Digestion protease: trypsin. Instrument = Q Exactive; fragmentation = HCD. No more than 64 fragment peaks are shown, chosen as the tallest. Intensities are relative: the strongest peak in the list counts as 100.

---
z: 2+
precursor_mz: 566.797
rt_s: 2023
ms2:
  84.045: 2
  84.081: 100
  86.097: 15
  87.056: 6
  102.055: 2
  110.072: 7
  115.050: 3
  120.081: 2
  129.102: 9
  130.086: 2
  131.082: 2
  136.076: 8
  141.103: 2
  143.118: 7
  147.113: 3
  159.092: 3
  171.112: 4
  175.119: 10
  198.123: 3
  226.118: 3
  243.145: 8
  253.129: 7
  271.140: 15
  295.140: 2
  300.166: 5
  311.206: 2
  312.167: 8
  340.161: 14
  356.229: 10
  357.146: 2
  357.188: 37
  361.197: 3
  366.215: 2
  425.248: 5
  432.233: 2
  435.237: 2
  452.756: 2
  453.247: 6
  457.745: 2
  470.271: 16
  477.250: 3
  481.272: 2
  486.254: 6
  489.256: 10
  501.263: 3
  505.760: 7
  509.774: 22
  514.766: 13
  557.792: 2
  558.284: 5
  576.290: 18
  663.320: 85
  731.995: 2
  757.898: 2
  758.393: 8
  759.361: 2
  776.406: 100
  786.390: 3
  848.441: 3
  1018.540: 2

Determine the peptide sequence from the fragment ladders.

Precursor m/z = 566.797, charge = 2+, neutral mass = 1131.579 Da.

y series, C-terminal end first, starting from the mass of water plus a proton (19.018):
y1 175.119: +156.101 = R
y2 361.197: +186.078 = W
y3 432.233: +71.036 = A
y4 489.256: +57.023 = G
y5 576.290: +87.034 = S
y6 663.320: +87.030 = S
y7 776.406: +113.086 = L/I
y(n) 1018.540: +242.134 = a gap consistent with E + L/I, or K + N
Between the last y ion and the whole peptide (MH+): 114.05 = N

b ladder as read from the N-terminus, with a proton (1.007) as the base:
b(n) 357.188: +356.181 = unidentified residues
b(n) 470.271: +113.083 = L/I

From these steps alone: N<gap 242.134>LSSGAWR. I and L are not distinguished.

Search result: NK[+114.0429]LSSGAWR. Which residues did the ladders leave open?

K[+114.0429] accounts for the 242.134 gap (calc. 242.138).
Whole peptide: calculated 1131.579 Da, measured 1131.579.

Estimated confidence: high, 99%
Fragment matches: 86.097 -> imm L/I, 87.056 -> a1, 159.092 -> imm W, 175.119 -> y1, 340.161 -> b2-NH3, 356.229 -> internal K[+114.0429]L, 357.188 -> b2, 361.197 -> y2, 432.233 -> y3, 453.247 -> b3-NH3, 470.271 -> b3, 489.256 -> y4, 501.263 -> y8-NH3(2+), 509.774 -> y8(2+), 557.792 -> parent-H2O(2+), 558.284 -> parent-NH3(2+), 576.290 -> y5, 663.320 -> y6, 758.393 -> y7-H2O, 776.406 -> y7, 1018.540 -> y8